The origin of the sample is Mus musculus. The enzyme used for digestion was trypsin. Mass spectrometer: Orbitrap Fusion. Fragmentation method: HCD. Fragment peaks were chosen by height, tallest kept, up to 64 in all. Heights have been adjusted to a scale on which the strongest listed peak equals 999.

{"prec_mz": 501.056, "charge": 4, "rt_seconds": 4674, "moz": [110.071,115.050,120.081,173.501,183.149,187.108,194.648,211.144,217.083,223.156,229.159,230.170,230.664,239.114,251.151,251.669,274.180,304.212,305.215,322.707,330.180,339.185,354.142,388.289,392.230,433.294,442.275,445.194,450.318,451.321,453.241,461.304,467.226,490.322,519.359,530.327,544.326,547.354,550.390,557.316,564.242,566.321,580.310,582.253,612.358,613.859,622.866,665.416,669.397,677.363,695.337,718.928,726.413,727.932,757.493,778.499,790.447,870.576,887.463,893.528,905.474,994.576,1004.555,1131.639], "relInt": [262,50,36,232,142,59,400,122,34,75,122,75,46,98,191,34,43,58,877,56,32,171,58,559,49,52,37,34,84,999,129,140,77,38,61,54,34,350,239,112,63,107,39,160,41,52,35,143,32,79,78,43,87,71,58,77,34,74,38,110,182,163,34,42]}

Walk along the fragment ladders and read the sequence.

The precursor m/z of 501.056 at charge 4+ translates to a neutral mass of 2000.195 Da.

y series from the C-terminal end, starting value H2O + H+ (19.018):
y1 451.321: +432.303 = K(+304.21)
y2 550.390: +99.069 = V
y3 665.416: +115.026 = D
y4 778.499: +113.083 = L/I
y5 893.528: +115.029 = D
y6 994.576: +101.048 = T
y7 1131.639: +137.063 = H
From the final y ion to the whole peptide (MH+): 869.56 = a gap (residues unknown)

b ions, from the N-terminus, starting at a proton (1.007):
b2 547.354: +546.347 = possibly K(+304.21) + N
b4 757.493: +210.139 = possibly L/I + P
b5 870.576: +113.083 = L/I

That gives <gap 546.347><gap 210.139>LHTDLDVK(tmtpro); these steps do not settle the rest. L stands for leucine or isoleucine, which have the same mass.

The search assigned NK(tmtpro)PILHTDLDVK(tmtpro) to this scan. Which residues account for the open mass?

546.347: NK(tmtpro), 546.345 by calculation
210.139: PI, 210.137 by calculation
Peptide mass: 2000.192 Da (calculated).

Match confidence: very high, 99%
Marked peaks:
110.071,imm H
183.149,int. PI-CO
211.144,int. PI
217.083,int. TD
223.156,int. LH-CO
239.114,int. HT
251.151,int. LH
274.180,b2++
305.215,cleaved tag
322.707,b3++
354.142,int. HTD
445.194,int. TDLD
451.321,y1+
467.226,int. LHTD
519.359,a2+
530.327,b2-NH3+
547.354,b2+
550.390,y2+
557.316,y7-H2O++
566.321,y7++
612.358,b8++
613.859,y8-H2O++
622.866,y8++
665.416,y3+
677.363,int. PILHTD
718.928,y10-H2O++
726.413,b10++
727.932,y10++
757.493,b4+
778.499,y4+
870.576,b5+
893.528,y5+
994.576,y6+
1131.639,y7+